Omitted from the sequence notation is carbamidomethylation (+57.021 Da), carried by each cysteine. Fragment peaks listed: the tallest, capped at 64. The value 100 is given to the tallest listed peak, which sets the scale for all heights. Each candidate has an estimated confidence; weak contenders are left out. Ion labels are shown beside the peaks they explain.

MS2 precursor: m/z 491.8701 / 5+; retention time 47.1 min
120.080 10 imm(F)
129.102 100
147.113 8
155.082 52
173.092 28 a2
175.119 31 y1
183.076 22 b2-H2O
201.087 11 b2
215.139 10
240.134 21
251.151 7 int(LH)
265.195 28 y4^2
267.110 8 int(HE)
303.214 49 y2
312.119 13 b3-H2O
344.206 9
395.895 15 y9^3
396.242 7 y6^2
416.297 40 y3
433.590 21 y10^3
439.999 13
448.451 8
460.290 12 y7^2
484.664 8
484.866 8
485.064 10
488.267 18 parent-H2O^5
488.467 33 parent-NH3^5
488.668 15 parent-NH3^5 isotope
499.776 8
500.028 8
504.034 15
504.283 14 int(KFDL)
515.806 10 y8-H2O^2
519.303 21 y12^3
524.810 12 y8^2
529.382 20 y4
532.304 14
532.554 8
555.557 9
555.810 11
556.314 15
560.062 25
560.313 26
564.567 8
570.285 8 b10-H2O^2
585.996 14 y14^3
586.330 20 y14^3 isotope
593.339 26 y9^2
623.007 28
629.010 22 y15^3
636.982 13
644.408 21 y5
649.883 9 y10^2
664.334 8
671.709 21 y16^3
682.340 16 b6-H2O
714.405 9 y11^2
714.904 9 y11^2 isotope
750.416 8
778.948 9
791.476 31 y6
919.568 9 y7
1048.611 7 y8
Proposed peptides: {"EAELKEAEKELHEKFDLLKR": "99%"}
Molecular formula: C109H179N29O35
Theoretical neutral mass: 2454.3118 Da
Precursor error: +0.9 ppm
Bonds covered: 16 of 19
Protein's organism: Homo sapiens
Measured neutral mass: 2454.314 Da

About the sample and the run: Species of origin: Homo sapiens. Conditions of this sample: clinical group: histologically normal; time: fetal; material: testis; extract: basic reversed-phase peptide fractionation; method: basic reversed-phase fractionation, LTQ Orbitrap Elite; fraction: 05. Peptides were generated by digestion with trypsin. The technique used to fragment the peptides was HCD.